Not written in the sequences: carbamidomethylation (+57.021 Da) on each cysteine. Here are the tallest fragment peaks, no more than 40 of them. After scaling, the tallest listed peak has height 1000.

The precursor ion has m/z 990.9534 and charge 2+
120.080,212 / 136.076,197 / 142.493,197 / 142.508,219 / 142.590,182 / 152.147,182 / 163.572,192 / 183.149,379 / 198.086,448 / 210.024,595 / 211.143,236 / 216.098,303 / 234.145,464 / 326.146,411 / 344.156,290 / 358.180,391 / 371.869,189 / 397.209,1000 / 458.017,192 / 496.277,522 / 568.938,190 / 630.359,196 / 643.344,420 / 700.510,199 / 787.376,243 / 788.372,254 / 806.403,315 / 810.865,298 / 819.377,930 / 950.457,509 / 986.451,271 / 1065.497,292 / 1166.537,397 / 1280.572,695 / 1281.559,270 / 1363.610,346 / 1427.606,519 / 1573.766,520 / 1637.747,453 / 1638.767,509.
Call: NTQPIM(+15.99)NTN(+0.98)GSYFVYSK
Certainty: 99%
PTMs: oxidation on M6 and deamidation on N9
Formula: C87H129N21O30S
Precursor mass error: -0.6 ppm
Explained intensity: 70%
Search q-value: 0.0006
Residues whose order the peaks leave open: N1-T2, P4-I5, G10-S11, S16-K17
Interpreted peaks: immonium F 120.080, immonium Y 136.076, int. PI-CO 183.149, b2-H2O 198.086, int. PI 211.143, b2 216.098, y2 234.145, b3-H2O 326.146, b3 344.156, int. PIM(+15.99) 358.180, y3 397.209, y4 496.277, y5 643.344, y14-CH4SO(2+) 787.376, y6 806.403, y14-NH3(2+) 810.865, y14(2+) 819.377, y8 950.457, y9 1065.497, y10 1166.537, y11 1280.572, y12-CH4SO 1363.610, y12 1427.606, y14 1637.747

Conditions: The sample was digested using trypsin. The mass spectrometer used was Orbitrap Fusion, with HCD as the fragmentation method.